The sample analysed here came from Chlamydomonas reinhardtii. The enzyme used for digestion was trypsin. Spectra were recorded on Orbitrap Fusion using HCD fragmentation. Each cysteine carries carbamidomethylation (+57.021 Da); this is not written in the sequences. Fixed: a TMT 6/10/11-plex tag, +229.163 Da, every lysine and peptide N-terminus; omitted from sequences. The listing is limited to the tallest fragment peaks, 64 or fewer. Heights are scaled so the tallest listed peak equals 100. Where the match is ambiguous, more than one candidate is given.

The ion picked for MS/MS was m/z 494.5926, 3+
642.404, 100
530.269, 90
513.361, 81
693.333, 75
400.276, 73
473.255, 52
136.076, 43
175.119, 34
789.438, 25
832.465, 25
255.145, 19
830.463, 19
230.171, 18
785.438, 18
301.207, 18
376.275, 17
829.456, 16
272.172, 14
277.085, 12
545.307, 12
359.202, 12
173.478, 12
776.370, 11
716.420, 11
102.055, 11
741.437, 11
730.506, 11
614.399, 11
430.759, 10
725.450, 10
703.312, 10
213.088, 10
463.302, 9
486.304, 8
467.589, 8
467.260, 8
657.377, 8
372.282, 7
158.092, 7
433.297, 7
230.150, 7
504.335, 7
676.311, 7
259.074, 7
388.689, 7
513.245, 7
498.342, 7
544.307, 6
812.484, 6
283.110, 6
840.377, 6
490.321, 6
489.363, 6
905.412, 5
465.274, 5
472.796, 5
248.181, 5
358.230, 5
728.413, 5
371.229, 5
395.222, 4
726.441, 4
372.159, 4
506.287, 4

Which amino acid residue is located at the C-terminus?
R, arginine.

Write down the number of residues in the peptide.
The peptide is 11 residues long.

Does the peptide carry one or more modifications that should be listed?
Yes, the peptide carries oxidation on M5.

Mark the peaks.
102.06 immonium E
136.08 immonium Y
158.09 y1-NH3+
175.12 y1+
230.17 cleaved tag
255.15 y2-NH3+
259.07 internal EM[Oxidation]-H2O
272.17 y2+
277.09 internal EM[Oxidation]
301.21 b1+
359.20 y3+
372.28 a2+
400.28 b2+
513.25 y5-NH3+
513.36 b3+
530.27 y5+
642.40 b4+
676.31 y6-NH3+
693.33 y6+
776.37 y7-CH4SO+
789.44 b5+
905.41 y8-CH4SO+

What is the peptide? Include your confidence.
AVLEM[Oxidation]YGNSPR
Assignment confidence: 99%

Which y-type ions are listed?
y1, y2, y3, y5 and y6.

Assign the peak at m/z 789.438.
m/z 789.438 is labelled b5+, which refers to the first 5 residues (AVLEM), charge 1+.

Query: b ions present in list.
b1, b2, b3, b4 and b5.

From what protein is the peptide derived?
PAS domain-containing protein (CHLRE_08g361950v5, A0A2K3DGJ3), residues 563 to 573; the same sequence is also encoded elsewhere (other genes: 4).